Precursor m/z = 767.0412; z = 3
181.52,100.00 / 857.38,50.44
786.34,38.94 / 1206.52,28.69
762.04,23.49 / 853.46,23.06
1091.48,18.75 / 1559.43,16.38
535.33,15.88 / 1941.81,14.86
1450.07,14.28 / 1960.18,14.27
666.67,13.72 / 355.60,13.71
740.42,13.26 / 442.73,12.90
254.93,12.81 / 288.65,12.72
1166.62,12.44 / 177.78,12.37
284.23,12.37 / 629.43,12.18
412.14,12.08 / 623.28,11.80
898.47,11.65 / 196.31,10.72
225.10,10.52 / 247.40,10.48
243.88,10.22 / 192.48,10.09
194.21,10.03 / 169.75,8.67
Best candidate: LHEFLVNIQNSFAYFDADR (confidence 0.90)
Elemental formula: C106H151N27O31
Calculated monoisotopic mass: 2298.1069 Da
Mass error: -2.2 ppm
Backbone bonds with an ion: 5 of 18
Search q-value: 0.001
From protein: EF-hand domain-containing protein (CHLRE_03g200050v5, A8IXR0)
Taxon: Chlamydomonas reinhardtii
Matched peaks:
623.28	y5
786.34	y6
853.46	b7
857.38	y7
1091.48	y9

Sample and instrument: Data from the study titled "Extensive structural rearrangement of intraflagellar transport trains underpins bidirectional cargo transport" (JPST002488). The sample derives from Chlamydomonas reinhardtii. Sample conditions: strain: CC-4422 (dhc1b-3, mt+); genotype: dhc1b-3 temperature-sensitive dynein-2 heavy chain mutant; material: cilia; treatment: 34 °C for 10 hours, in situ DSSO cross-linking; medium: Tris-acetate-phosphate (TAP); extract: DSSO cross-linked peptides, size exclusion chromatography fraction; fraction: SEC C4. Digestion protease: trypsin. MS instrument: Orbitrap Eclipse.